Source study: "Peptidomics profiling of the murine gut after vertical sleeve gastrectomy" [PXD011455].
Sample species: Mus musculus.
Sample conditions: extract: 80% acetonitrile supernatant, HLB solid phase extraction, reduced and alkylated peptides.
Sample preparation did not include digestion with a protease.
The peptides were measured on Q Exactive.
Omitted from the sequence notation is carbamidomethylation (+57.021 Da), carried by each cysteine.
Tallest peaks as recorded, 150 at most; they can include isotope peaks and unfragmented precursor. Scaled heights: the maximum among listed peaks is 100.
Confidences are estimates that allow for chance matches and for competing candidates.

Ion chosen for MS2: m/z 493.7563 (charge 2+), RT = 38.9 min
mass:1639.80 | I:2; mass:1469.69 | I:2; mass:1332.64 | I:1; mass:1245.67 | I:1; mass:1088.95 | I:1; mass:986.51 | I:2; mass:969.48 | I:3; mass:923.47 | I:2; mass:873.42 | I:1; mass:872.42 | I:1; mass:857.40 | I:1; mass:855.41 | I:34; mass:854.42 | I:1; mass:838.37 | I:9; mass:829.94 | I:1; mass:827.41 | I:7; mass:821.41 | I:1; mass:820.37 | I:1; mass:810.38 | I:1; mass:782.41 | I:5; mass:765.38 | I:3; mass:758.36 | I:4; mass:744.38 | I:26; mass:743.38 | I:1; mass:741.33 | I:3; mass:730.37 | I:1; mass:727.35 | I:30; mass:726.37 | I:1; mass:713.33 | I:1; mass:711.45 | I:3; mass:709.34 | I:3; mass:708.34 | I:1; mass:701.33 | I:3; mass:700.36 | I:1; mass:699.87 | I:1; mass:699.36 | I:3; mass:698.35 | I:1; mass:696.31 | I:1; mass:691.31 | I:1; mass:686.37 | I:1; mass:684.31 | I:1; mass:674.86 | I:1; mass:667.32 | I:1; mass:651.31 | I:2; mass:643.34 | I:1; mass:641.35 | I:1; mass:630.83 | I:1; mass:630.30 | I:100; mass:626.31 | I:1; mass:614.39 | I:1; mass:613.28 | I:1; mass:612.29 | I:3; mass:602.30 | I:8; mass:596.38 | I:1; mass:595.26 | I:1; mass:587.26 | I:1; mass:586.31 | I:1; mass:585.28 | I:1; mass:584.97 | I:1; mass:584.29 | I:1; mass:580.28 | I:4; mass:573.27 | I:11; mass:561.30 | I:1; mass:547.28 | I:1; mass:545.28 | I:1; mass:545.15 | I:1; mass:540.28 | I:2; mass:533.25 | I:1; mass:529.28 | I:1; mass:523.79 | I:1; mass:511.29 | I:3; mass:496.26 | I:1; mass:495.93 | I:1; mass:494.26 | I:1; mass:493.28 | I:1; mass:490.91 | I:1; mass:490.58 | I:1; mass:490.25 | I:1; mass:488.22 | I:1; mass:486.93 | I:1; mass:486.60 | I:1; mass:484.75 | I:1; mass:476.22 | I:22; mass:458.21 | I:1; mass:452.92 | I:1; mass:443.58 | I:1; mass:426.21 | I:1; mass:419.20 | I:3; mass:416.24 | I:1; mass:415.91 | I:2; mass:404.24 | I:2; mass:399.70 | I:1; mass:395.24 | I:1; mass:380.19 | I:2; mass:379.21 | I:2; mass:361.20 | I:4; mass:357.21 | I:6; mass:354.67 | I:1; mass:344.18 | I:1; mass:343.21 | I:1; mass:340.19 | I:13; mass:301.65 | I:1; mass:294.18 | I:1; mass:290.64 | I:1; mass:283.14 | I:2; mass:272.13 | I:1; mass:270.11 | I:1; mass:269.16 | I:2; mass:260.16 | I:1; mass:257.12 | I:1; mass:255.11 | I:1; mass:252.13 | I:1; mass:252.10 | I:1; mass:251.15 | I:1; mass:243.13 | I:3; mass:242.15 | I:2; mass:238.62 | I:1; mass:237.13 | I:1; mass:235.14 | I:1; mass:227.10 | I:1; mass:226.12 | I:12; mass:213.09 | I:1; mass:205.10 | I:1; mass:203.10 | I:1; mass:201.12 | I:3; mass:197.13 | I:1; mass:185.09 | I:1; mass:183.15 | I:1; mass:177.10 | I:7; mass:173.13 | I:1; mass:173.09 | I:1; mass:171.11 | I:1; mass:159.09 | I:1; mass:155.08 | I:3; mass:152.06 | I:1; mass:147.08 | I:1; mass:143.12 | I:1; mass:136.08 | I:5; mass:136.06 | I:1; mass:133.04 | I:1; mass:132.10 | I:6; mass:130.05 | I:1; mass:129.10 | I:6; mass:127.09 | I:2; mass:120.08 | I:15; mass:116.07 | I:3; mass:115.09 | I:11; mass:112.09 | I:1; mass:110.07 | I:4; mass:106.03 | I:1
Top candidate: GFRDPGPQL
Probability correct: 0.99
Monoisotopic mass: 985.4981 Da | Intensity explained: 67% | Cleavages seen: 7 of 8 | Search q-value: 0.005 | Species: Mus musculus | Residues whose order the peaks leave open: G1-F2
Annotation:
112.09  immonium R-NH3
120.08  immonium F
127.09  int(PG-CO)
132.10  y1
155.08  int(PG)
177.10  a2
185.09  int(DP-CO)
205.10  b2
213.09  int(DP)
226.12  int(PQ)
238.62  b4 2+
242.15  y2-H2O
243.13  y2-NH3
252.13  int(PGP)
260.16  y2
270.11  int(DPG)
272.13  int(RD)
283.14  int(GPQ)
340.19  y3-NH3
357.21  y3
361.20  b3
380.19  int(PGPQ)
419.20  b8-H2O 2+
426.21  int(RDPG)
458.21  b4-H2O
476.22  b4
484.75  p-H2O 2+
511.29  y5
545.28  a5
573.27  b5
602.30  a6
612.29  b6-H2O
626.31  y6
630.30  b6
699.36  a7
700.36  a7 M+1
709.34  b7-H2O
727.35  b7
765.38  y7-NH3
782.41  y7
827.41  a8
855.41  b8
986.51  p